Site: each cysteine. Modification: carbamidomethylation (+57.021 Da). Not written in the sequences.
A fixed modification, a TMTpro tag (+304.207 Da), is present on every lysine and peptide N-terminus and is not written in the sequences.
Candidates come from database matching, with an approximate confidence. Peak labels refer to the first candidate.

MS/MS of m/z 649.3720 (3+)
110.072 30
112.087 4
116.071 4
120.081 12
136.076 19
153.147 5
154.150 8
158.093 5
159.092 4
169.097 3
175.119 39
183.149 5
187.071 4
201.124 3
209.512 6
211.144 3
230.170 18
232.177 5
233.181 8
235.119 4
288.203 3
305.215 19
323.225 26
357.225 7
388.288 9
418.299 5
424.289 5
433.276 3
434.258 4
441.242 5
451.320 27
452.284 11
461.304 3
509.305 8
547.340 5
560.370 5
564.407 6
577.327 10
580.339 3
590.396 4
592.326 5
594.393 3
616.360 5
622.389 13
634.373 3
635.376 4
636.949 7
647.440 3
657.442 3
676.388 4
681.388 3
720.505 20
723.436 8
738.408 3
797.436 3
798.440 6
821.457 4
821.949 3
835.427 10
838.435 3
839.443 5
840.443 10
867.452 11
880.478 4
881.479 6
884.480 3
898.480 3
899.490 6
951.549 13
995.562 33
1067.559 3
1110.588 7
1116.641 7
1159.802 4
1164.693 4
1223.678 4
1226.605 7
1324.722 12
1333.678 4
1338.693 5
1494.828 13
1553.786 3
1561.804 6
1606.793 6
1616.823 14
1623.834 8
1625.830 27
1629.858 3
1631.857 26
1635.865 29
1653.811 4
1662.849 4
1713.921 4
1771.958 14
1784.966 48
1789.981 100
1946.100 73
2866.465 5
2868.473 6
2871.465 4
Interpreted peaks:
ion	m/z
y(1)+ +R	175.119
y(3)+ +IK	720.505
y(5)+ +CD	995.562
y(6)+ +D	1110.588
y(7)+ +L	1223.678
y(8)+ +T	1324.722
y(10)+ +GL	1494.828
b(1)+ +F	452.284
b(2)+ +G	509.305
b(3)+ +L	622.389
b(4)+ +T	723.436
b(6)+ +LD	951.549
b(8)+ +CD	1226.605
y(1)-NH3+	158.093
y(2)-NH3+	590.396
a(1)+	424.289
a(3)+	594.393
precursor+	1946.100
internal CDIK	821.457
immonium R-NH3	112.087
immonium F	120.081
whole tag	305.215
Leading candidate: FGLTLDCDIKR
Reliability: 0.99
Matched intensity: 31%
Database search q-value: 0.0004
From protein: RNA 3'-terminal phosphate cyclase (RTCA, A0A9F2KTB3)
Residues: 142-152
Protein's organism: Python bivittatus
Measured neutral mass: 1945.094 Da

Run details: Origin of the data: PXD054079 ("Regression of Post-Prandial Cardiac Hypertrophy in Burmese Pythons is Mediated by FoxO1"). Sample organism: Python bivittatus. Sample conditions: material: heart ventricle tissue; mixed: pooled feeding timepoints (TMT multiplex). Peptides were generated by digestion with trypsin. Measured on Q Exactive HF-X. Charge deconvolution was applied to those fragments whose charge was readable.